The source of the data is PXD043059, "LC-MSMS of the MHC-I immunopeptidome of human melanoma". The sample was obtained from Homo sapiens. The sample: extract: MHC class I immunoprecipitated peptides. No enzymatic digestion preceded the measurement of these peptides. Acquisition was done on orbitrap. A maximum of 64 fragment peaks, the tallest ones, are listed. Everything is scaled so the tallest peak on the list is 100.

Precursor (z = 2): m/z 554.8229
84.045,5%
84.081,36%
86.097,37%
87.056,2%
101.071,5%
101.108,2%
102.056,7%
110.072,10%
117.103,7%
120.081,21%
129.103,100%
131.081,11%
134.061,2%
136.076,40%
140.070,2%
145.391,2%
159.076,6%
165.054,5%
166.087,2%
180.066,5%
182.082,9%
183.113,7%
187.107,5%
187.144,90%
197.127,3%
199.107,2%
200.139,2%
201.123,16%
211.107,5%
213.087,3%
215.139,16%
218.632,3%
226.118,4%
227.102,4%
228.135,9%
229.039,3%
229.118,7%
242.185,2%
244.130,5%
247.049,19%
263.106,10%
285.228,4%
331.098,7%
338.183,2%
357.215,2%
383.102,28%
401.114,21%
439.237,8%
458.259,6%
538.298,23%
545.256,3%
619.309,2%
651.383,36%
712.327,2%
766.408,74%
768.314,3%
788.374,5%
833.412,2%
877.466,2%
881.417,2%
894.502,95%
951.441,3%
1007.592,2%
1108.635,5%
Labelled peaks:
| m/z | ion |
|---|---|
| 894.502 | y7 |
| 187.144 | a2 |
| 766.408 | y6 |
| 136.076 | imm Y |
| 86.097 | imm L/I |
| 651.383 | y5 |
| 84.081 | imm K-NH3 |
| 538.298 | y4 |
| 201.123 | internal VT |
| 215.139 | b2 |
| 182.082 | y1 |
| 439.237 | y3 |
| 183.113 | internal VT-H2O |
| 229.118 | internal DI |
| 458.259 | b4 |
| 1108.635 | precursor |
| 244.130 | internal KD |
| 197.127 | b2-H2O |
| 101.108 | imm K |
| 338.183 | y2 |
| 877.466 | y7-NH3 |
| 242.185 | internal IK |
| 357.215 | internal IKD |
| 1007.592 | y8 |
Possible peptides:
* TIKDIVTRY (confidence 99%)
Formula: C50H85N13O15
Monoisotopic mass: 1107.6288 Da
Error: +2.2 ppm
Matched intensity: 61%
Bonds covered: 8 of 8
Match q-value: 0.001
Organism: Homo sapiens
Neutral mass: 1107.631 Da
Residues the ladder does not order: none